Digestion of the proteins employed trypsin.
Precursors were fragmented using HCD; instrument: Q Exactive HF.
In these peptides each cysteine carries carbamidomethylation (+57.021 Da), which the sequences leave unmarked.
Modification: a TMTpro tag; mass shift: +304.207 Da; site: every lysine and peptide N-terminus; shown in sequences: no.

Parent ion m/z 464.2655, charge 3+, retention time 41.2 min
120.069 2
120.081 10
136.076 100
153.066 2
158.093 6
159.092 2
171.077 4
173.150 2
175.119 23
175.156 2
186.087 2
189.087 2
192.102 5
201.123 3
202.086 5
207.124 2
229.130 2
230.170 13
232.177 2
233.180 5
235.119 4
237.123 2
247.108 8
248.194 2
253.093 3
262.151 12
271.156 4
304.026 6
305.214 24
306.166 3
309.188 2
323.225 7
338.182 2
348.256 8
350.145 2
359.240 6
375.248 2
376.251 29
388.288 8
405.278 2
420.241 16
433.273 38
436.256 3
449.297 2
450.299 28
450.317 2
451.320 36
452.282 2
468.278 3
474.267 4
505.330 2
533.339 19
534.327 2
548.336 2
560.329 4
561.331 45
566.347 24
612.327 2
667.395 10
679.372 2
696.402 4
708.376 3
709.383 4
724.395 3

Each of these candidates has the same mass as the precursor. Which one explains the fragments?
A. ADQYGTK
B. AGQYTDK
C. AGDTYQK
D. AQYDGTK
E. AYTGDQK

AGQYTDK, labeled B. b and y ions with a match: 2 for A, 7 for B, 3 for C, 2 for D and 2 for E.

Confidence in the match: 0.99
Peak annotations: 451.320: y1, 566.347: y2, 667.395: y3, 376.251: b1, 433.273: b2, 561.331: b3, 724.395: b4, 548.336: y2-H2O, 348.256: a1, 405.278: a2, 533.339: a3, 696.402: a4, 158.093: internal GQ-CO, 186.087: internal GQ, 136.076: Y immonium, 305.214: whole tag